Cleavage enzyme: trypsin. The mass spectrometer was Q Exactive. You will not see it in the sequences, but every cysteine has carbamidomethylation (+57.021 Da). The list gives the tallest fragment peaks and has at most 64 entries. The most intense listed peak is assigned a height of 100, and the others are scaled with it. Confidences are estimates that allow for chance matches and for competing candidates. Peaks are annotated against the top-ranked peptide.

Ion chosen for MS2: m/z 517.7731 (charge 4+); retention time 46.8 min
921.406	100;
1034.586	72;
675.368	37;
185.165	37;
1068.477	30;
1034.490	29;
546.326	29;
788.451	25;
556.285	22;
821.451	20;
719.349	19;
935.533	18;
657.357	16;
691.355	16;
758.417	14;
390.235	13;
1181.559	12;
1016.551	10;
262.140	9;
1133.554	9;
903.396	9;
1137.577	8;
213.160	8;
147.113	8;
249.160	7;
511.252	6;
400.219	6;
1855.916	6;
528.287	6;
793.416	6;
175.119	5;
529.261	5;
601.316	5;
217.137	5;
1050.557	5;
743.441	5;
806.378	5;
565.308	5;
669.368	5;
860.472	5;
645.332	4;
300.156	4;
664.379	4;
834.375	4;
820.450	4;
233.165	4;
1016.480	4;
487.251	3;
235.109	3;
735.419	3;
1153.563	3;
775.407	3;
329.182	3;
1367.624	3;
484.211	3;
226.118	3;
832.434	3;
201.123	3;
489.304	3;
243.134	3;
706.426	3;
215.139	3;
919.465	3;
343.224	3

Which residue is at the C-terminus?
The residue is lysine (K).

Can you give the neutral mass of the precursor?
Computed: 2067.063 Da. Method: (m/z − 1.00728) × 4.

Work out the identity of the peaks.
147.113: y1 +K
262.140: y2 +D
390.235: y3 +K
489.304: y4 +V
546.326: y5 +G
675.368: y6 +E
788.451: y7 +L
1050.557: y9 +DF
1137.577: y10 +S
1855.916: y17
213.160: b2 +VL
1133.554: b11
657.357: y6-18
329.182: y6-18^2
919.465: y17-18^2
185.165: a2
300.156: internal LEG
400.219: internal GVKD

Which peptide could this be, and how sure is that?
* VLSGRPSAYSDFLEGVKDK [99%]